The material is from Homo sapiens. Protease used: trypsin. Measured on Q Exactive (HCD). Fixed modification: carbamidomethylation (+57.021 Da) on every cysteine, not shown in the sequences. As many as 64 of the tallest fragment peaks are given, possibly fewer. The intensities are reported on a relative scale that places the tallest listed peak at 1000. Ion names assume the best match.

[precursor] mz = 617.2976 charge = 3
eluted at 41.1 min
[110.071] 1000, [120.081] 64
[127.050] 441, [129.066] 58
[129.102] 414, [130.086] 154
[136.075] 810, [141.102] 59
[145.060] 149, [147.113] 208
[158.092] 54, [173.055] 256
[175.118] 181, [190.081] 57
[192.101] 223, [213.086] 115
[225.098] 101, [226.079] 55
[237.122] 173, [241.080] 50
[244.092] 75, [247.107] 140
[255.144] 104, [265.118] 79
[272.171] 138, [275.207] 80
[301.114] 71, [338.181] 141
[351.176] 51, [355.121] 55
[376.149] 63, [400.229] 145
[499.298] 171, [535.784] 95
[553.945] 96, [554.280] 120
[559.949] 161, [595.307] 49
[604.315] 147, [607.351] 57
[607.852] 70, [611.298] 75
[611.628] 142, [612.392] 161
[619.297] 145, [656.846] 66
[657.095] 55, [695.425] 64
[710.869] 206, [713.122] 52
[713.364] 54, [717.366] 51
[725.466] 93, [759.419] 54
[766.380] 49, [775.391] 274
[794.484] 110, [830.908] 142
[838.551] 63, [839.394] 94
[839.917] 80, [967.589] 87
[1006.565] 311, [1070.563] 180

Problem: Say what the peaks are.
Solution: 175.12: y1+, 272.17: y2+, 400.23: y3+, 499.30: y4+, 759.42: y6+, 1070.56: y9+, 535.78: y9++, 604.32: y10++, 710.87: y12++, 775.39: y13++, 559.95: y14+++, 173.06: b2+, 301.11: b3+, 158.09: y1-NH3+, 255.14: y2-NH3+, 794.48: y7-CH4SO+, 1006.57: y9-CH4SO+, 595.31: y10-H2O++, 766.38: y13-H2O++, 830.91: y14-NH3++, 145.06: a2+, 611.30: p-H2O+++, 611.63: p-NH3+++, 213.09: int(PD), 244.09: int(DQ), 351.18: int(NVH), 110.07: immonium H

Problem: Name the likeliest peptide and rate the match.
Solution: GDQENVHPDVM(ox)LVQPR (prob. 99%)